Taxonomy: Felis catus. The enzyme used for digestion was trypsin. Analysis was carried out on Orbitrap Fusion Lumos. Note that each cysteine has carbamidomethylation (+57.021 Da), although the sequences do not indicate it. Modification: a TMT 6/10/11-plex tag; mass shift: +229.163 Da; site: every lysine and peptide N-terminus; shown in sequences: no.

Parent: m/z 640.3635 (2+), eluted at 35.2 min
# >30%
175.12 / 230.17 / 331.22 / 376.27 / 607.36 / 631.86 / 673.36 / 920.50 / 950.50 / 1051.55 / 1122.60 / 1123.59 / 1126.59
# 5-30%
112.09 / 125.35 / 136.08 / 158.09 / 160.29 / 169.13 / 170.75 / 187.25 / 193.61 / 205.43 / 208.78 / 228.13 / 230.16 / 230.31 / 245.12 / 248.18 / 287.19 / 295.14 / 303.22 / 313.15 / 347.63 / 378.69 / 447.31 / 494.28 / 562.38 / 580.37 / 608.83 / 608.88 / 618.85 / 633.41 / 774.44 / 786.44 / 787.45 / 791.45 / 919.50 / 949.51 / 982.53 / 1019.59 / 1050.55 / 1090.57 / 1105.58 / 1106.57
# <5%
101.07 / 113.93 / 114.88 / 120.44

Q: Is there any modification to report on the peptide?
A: The answer is no.

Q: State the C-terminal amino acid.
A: Arginine [R].

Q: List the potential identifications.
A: TYLPSQVSR [0.99]

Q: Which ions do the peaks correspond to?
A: {"y(1)": 175.12, "y(6)": 673.36, "y(7)": 786.44, "y(8)": 949.51, "b(1)": 331.22, "b(2)": 494.28, "b(3)": 607.36, "b(5)": 791.45, "b(6)": 919.50, "y(1)-17": 158.09, "y(2)-17": 245.12, "a(1)": 303.22, "PSQ-18 internal": 295.14, "PSQ internal": 313.15, "imm. Q": 101.07, "imm. R-17": 112.09, "imm. Y": 136.08, "tag ion": 230.17}